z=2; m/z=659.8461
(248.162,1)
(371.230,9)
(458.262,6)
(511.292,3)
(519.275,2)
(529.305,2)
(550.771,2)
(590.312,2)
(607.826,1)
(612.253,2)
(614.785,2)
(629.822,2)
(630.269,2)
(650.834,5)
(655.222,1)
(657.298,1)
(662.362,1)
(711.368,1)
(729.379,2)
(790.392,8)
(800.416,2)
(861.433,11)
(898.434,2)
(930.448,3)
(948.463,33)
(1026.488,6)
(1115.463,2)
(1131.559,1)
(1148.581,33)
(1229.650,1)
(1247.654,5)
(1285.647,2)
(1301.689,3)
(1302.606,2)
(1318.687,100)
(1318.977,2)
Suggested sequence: AVK[Lactyl]SAEAAAEATK (0.90)
Chemical formula: C55H95N15O22
Calculated monoisotopic mass: 1317.6776 Da
Bonds covered: 8 of 12
Source protein: Triokinase/FMN cyclase (Tkfc, Q8VC30)
Residues: 523-535
Order not shown by the fragments: E6-A7, A9-A11, T12-K13
Fragment matches:
m/z 248.16: y2
m/z 371.23: b3
m/z 458.26: b4
m/z 511.29: b5-H2O
m/z 519.28: y5
m/z 529.31: b5
m/z 590.31: y6
m/z 650.83: prec-H2O++
m/z 711.37: b7-H2O
m/z 729.38: b7
m/z 790.39: y8
m/z 800.42: b8
m/z 861.43: y9
m/z 930.45: y10-H2O
m/z 948.46: y10
m/z 1131.56: y11-NH3
m/z 1148.58: y11
m/z 1229.65: y12-H2O
m/z 1247.65: y12
m/z 1318.69: prec

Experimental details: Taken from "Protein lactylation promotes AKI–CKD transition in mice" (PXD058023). organism=Mus musculus. Recorded for this sample: material: kidney. The proteins underwent trypsin digestion. Acquisition instrument: timsTOF Pro. Fragment m/z values are singly charged equivalents where a charge could be assigned, and as recorded otherwise.